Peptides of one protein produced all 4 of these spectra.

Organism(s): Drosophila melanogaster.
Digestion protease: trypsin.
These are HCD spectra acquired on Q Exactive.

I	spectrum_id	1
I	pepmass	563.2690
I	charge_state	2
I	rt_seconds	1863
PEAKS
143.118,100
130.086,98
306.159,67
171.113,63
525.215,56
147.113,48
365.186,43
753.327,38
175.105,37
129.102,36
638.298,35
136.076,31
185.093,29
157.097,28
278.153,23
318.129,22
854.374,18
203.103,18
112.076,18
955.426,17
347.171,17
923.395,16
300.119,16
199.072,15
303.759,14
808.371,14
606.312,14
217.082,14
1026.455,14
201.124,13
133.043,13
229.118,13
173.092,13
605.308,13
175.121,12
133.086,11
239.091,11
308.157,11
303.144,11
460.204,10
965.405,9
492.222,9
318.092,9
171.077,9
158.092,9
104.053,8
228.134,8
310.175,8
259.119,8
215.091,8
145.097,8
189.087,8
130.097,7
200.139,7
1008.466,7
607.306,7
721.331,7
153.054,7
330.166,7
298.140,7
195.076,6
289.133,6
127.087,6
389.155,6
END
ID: VATTDLC[Carbamidomethyl]SMK [0.99]
Peak identities:
104.053 → imm(M)
129.102 → y1-H2O
130.086 → y1-NH3
133.043 → imm(C(cam))
143.118 → a2
145.097 → int AT-CO
147.113 → y1
171.113 → b2
173.092 → int AT
185.093 → int TT-H2O
189.087 → int TD-CO
199.072 → int TD-H2O
201.124 → int DL-CO
203.103 → int TT
217.082 → int TD
229.118 → int DL
278.153 → y2
300.119 → int TTD-H2O
318.129 → int TTD
330.166 → int TDL
347.171 → y3-H2O
365.186 → y3
525.215 → y4
638.298 → y5
753.327 → y6
854.374 → y7
955.426 → y8
1026.455 → y9

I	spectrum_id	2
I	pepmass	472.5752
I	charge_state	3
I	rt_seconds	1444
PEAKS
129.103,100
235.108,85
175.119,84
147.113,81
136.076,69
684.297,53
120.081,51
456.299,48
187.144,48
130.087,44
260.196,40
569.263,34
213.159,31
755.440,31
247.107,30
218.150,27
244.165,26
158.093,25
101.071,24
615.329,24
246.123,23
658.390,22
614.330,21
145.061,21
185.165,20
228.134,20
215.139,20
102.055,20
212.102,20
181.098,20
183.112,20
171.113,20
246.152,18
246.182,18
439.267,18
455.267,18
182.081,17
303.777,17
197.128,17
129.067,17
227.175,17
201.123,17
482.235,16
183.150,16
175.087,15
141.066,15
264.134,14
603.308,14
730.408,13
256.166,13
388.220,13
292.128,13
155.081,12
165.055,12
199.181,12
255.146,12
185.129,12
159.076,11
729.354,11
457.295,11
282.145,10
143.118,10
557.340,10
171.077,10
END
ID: SGSEAGTAPTTPIAR [0.99]
Peak identities:
102.055 → imm(E)
145.061 → b2
158.093 → y1-NH3
175.119 → y1
246.152 → y2
439.267 → y4-NH3
455.267 → y9-H2O^2
456.299 → y4
557.340 → y5
658.390 → y6
755.440 → y7

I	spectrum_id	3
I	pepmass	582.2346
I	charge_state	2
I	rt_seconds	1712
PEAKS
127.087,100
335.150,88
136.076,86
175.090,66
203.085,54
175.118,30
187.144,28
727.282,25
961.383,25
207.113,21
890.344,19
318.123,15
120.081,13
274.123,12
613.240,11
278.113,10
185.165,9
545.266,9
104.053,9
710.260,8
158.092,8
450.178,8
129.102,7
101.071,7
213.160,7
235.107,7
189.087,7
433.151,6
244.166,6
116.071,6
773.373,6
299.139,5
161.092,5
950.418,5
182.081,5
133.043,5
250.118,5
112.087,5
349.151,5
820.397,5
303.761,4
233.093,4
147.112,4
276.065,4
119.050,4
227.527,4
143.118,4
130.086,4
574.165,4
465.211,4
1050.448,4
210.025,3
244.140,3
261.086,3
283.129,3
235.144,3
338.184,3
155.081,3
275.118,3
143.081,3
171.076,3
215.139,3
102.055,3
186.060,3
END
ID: AMAYNYDC[Carbamidomethyl]R [0.99]
Peak identities:
104.053 → imm(M)
112.087 → imm(R-NH3)
133.043 → imm(C(cam))
136.076 → imm(Y)
158.092 → y1-NH3
175.090 → a2
175.118 → y1
203.085 → b2
207.113 → int AY-CO
235.107 → int AY
250.118 → int YN-CO
274.123 → b3
276.065 → int DC[Carbamidomethyl]
278.113 → int YN
318.123 → y2-NH3
335.150 → y2
349.151 → int AYN
433.151 → y3-NH3
450.178 → y3
613.240 → y4
710.260 → y5-NH3
727.282 → y5
890.344 → y6
961.383 → y7

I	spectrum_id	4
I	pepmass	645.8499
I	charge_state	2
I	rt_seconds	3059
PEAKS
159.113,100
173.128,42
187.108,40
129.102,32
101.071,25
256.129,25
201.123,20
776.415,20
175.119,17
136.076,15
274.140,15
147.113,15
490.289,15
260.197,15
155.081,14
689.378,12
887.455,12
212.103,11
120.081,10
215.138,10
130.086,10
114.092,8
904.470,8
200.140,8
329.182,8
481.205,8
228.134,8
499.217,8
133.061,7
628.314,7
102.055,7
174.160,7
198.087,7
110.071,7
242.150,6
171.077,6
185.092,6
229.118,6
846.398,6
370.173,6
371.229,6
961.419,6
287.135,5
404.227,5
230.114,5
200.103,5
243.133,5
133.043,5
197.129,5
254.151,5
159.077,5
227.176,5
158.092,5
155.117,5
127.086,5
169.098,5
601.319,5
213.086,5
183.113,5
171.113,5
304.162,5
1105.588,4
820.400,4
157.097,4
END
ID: SVSLQSAQTELK [0.99]
Peak identities:
101.071 → imm(Q)
102.055 → imm(E)
129.102 → y1-H2O
130.086 → y1-NH3
147.113 → y1
159.077 → int SA
159.113 → a2
169.098 → b2-H2O
173.128 → int SL-CO
183.113 → int SL-H2O
187.108 → b2
200.103 → int AQ
201.123 → int SL
212.103 → int QT-H2O
215.138 → int EL-CO
230.114 → int QT
242.150 → int LQ
243.133 → int EL
256.129 → b3-H2O
260.197 → y2
274.140 → b3
287.135 → int QSA
329.182 → int SLQ
371.229 → y3-H2O
490.289 → y4
601.319 → y5-NH3
689.378 → y6
776.415 → y7
887.455 → y8-NH3
904.470 → y8

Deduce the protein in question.
Protein purity of essence (poe, Q9VLT5).